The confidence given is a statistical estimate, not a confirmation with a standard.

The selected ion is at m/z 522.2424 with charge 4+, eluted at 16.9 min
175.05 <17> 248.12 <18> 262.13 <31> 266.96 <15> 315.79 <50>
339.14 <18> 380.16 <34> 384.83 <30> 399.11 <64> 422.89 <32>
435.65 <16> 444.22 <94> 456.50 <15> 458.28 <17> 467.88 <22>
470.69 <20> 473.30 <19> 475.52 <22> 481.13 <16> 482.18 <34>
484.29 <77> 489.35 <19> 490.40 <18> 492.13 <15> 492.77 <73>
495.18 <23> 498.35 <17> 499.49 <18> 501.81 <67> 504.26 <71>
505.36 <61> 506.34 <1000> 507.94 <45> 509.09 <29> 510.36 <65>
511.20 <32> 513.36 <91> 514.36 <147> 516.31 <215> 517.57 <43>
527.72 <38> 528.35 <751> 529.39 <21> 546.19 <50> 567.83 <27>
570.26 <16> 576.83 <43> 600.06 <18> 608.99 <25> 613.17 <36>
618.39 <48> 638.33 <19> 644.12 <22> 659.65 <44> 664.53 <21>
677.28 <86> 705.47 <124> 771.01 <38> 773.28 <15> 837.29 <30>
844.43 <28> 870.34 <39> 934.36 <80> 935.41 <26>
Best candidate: (+229.16)-ERDEAGPAPPC(+57.02)MM(+15.99)HSR, strong
Modified residues: a TMT 6/10/11-plex tag on the N-terminus, carbamidomethylation on C11 and oxidation on M13
Molecular formula: C81[13C]4H137N26[15N]O28S3
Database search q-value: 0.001
Species: Homo sapiens
Observed mass: 2084.940 Da
Residues whose order the peaks leave open: E1-E4, A5-G6, P7-A8, S15-R16
Peak identities: 528.35 is b(8)++; 516.31 is y(8)++; 705.47 is b(11)++; 444.22 is b(6)++; 677.28 is y(5); 934.36 is y(7); 399.11 is y(3); 546.19 is y(4); 771.01 is b(12)++; 262.13 is y(2); 837.29 is y(6); 844.43 is b(13)++; 935.41 is y(7) 13C; 664.53 is y(12)++

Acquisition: Derived from Homo sapiens. Cleaved with trypsin. Instrument: Orbitrap Fusion (fragmentation by CID). Fragments were measured at unit resolution, so match them within 0.5 m/z.